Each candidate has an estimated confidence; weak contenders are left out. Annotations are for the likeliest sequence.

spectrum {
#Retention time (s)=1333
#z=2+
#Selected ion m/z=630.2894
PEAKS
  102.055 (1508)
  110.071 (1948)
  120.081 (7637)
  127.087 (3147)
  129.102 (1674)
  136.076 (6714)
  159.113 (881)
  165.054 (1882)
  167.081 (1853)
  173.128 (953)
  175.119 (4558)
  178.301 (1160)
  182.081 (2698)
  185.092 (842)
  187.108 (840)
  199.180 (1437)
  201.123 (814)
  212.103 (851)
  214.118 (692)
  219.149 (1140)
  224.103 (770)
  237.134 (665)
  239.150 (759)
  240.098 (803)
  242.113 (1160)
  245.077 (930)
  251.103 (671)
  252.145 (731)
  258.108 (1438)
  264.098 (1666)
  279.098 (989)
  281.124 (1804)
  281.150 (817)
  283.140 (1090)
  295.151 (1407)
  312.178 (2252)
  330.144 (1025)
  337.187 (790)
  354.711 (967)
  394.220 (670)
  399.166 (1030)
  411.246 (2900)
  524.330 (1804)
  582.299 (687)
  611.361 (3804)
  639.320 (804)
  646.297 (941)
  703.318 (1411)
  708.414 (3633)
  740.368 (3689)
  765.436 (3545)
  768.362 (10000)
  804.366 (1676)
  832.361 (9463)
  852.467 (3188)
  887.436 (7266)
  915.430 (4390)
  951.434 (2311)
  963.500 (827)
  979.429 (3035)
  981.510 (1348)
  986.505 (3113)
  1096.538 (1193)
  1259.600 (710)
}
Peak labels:
* 182.081 = y1
* 281.150 = y2
* 646.297 = b5
* 703.318 = b6
* 832.361 = b7
* 979.429 = b8
* 239.150 = b2-17
* 582.299 = b5-64
* 639.320 = b6-64
* 768.362 = b7-64
* 915.430 = b8-64
* 804.366 = a7
* 951.434 = a8
* 102.055 = immonium E
* 120.081 = immonium F
* 136.076 = immonium Y
Top hit: VRM(ox)NEGEFVY
Confidence: 99%
Modifications: oxidation on M3 | Molecular formula: C55H82N14O18S | Monoisotopic mass: 1258.5652 Da | Explained intensity: 40% | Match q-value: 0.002 | Measured neutral mass: 1258.564 Da | Specificity: one end was not made by the enzyme | Stretches of unproven order: V1-E5

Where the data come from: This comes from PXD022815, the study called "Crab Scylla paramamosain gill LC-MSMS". The biological material was derived from Scylla paramamosain. Protease: trypsin. How were the spectra acquired? On Orbitrap Fusion Lumos, using HCD.